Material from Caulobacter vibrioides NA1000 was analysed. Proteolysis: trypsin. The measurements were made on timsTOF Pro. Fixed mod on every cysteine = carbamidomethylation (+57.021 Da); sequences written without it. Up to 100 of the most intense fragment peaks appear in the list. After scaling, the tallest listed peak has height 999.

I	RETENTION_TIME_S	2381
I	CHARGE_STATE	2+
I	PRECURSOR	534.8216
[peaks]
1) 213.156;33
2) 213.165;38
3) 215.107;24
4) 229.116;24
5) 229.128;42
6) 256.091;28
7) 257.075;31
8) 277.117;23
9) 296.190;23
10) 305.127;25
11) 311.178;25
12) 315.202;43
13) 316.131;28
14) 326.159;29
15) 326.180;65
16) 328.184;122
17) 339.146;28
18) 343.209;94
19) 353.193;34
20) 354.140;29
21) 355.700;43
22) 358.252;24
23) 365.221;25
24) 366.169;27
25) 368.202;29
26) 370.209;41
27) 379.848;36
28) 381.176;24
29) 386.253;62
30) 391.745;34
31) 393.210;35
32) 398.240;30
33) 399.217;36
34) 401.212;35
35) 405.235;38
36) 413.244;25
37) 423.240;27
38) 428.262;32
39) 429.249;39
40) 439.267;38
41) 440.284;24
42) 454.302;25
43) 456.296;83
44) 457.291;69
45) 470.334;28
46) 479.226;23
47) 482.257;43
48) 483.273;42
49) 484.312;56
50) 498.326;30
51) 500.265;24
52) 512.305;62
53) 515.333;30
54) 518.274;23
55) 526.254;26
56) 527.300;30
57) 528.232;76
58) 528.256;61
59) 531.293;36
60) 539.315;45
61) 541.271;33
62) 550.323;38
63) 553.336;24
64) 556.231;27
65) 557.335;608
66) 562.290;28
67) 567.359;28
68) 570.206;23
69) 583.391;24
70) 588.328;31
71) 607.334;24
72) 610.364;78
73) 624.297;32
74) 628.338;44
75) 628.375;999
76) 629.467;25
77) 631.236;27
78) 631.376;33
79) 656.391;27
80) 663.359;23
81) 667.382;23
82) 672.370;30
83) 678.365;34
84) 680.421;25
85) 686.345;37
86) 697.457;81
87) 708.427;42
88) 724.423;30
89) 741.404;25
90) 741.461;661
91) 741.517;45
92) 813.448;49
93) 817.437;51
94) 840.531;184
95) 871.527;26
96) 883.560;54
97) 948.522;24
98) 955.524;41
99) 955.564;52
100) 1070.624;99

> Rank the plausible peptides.
LDVLATLPAR
Posterior probability: 99%

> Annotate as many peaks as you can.
229.116,b2
229.128,y2-NH3
326.180,y3-NH3
328.184,b3
343.209,y3
439.267,y4-NH3
456.296,y4
484.312,a5
512.305,b5
557.335,y5
610.364,y6-H2O
628.375,y6
708.427,b7-H2O
724.423,y7-NH3
741.461,y7
840.531,y8
955.564,y9

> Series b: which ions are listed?
b2, b3 and b5.